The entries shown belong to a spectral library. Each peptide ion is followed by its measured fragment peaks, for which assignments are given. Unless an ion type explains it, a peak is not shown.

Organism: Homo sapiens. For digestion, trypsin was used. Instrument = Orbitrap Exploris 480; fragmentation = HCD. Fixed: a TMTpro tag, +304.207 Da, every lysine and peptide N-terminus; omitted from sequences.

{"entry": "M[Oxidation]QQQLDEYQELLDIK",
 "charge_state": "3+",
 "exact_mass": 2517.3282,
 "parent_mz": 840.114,
 "peaks": [[136.0759, 100.0, "Imm-Y"], [305.2147, 26.0, "intact tag"], [358.1610, 5.1, "internal-LDE"], [421.1718, 6.2, "internal-EYQ"], [451.3203, 69.5, "y(1)"], [452.2502, 17.2, "b(1)"], [516.3112, 4.6, "b(2)-CH4SO"], [564.4033, 24.9, "y(2)"], [580.3085, 11.8, "b(2)"], [661.4210, 3.8, "y(3)-H2O"], [679.4316, 33.5, "y(3)"], [708.3670, 21.5, "b(3)"], [772.4315, 8.9, "b(4)-CH4SO"], [792.5143, 16.2, "y(4)"], [808.4305, 4.0, "a(4)"], [836.4255, 23.2, "b(4)"], [885.5138, 5.4, "b(5)-CH4SO"], [949.5072, 13.9, "b(5)"], [1000.5380, 8.4, "b(6)-CH4SO"], [1064.5338, 5.2, "b(6)"], [1065.5439, 6.0, "b(6) isotope"], [1129.5804, 8.6, "b(7)-CH4SO"], [1193.5782, 19.3, "b(7)"], [1259.6748, 3.9, "prec^2+"]]}
Estimated confidence: very high, 99%

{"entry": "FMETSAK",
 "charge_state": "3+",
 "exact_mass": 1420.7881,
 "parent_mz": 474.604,
 "peaks": [[120.0809, 8.3, "Imm-F"], [159.0766, 3.9, "internal-SA"], [161.0922, 6.2, "internal-TS-CO"], [171.0765, 12.4, "internal-TS-H2O"], [189.0870, 2.5, "internal-TS"], [261.0903, 2.2, "internal-ME"], [261.6820, 1.1, "y(2)^2+"], [305.2144, 24.0, "intact tag"], [424.2878, 22.1, "a(1)"], [451.3198, 74.7, "y(1)"], [452.2827, 100.0, "b(1)"], [522.3569, 38.3, "y(2)"], [555.3288, 8.3, "a(2)"], [583.3228, 56.7, "b(2)"], [609.3887, 20.4, "y(3)"], [684.3710, 8.2, "a(3)"], [710.4359, 4.7, "y(4)"], [712.3655, 29.7, "b(3)"], [795.4024, 6.1, "b(4)-H2O"], [813.4164, 3.7, "b(4)"], [882.4349, 3.6, "b(5)-H2O"]]}
Estimated confidence: very high, 99%